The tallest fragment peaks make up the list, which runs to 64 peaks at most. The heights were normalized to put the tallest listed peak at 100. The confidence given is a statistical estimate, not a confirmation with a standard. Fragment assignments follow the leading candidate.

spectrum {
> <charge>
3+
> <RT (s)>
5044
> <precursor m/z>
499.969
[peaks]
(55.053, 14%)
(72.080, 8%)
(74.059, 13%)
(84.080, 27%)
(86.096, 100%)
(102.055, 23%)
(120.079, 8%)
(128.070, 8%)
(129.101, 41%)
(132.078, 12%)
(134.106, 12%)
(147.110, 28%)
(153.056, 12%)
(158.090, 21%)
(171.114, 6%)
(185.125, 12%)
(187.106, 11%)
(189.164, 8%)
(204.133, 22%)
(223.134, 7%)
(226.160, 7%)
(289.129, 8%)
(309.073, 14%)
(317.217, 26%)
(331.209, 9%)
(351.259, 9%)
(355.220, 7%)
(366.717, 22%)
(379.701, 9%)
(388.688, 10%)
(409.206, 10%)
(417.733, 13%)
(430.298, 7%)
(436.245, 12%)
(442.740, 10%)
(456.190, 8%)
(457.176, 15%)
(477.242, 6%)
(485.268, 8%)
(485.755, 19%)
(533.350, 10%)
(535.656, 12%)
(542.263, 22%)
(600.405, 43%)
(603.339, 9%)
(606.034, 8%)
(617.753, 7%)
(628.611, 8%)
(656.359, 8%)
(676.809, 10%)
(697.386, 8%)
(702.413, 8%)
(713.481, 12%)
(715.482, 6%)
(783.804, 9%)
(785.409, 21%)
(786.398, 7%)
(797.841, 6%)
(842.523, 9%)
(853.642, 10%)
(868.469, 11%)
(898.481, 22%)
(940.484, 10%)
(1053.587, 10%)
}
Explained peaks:
72.080 → Imm-V
74.059 → y1++
84.080 → Imm-K-NH3
86.096 → Imm-L/I
102.055 → Imm-E
129.101 → y1-H2O
147.110 → y1
187.106 → y2-NH3
204.133 → y2
317.217 → y3
430.298 → y4
600.405 → y6
656.359 → b6
713.481 → y7
785.409 → b7
842.523 → y8
898.481 → b8
Sequence: KLGIDEELVALLGK - almost certain, 99%
Theoretical neutral mass: 1496.8814 Da
Backbone bonds with an ion: 7 of 13
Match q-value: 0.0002
Neutral mass: 1496.885 Da

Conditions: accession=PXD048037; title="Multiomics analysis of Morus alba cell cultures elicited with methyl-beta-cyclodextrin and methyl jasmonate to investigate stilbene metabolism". The sample was taken from Morus alba. For digestion, trypsin was used. The mass spectrometer used was 6550 iFunnel Q-TOF LC/MS, with CID as the fragmentation method.